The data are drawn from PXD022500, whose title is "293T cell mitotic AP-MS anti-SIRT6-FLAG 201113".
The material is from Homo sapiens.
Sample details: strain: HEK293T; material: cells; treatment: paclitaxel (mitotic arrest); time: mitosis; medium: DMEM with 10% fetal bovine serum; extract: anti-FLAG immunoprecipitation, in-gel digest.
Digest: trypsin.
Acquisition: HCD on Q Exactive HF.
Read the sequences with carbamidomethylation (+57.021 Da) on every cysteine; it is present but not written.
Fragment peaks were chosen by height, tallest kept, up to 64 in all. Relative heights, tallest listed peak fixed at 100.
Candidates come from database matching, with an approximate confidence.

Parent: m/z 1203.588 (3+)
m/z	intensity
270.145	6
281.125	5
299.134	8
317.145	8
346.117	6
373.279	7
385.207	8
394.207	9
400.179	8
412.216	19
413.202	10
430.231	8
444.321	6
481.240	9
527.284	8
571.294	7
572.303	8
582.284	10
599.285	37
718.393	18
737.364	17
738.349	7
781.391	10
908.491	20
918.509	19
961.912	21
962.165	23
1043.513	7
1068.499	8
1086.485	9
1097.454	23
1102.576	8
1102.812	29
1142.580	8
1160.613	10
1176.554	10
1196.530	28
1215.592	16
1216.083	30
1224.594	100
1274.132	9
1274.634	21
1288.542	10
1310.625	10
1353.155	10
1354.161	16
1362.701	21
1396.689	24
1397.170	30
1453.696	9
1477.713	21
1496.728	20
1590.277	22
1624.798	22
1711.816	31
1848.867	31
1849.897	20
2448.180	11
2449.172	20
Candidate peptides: {"QTSLWSLSSAVPSQSSIHSFDSDLESLCNALLK as its M+1 isotope": "probable"}
Mods: only the fixed ones
Theoretical neutral mass: 3606.7512 Da
Taxon: Homo sapiens
Identified fragments:
299.134	b3-18
317.145	b3
346.117	internal CNA
373.279	y3
412.216	b4-18
413.202	b4-17
430.231	b4
444.321	y4
572.303	y10-17^2
599.285	b5-17
718.393	y6
918.509	y8
1043.513	b10-18
1068.499	y19^2
1142.580	b11-18
1160.613	b11
1215.592	y22-18^2
1216.083	y22-17^2
1224.594	b23^2
1274.132	y23^2
1274.634	y23^2 13C
1353.155	y25^2
1362.701	y12
1396.689	y26^2
1477.713	y13
1496.728	y28^2
1624.798	y14
1711.816	y15
1848.867	y16
2448.180	b23
2449.172	b23 13C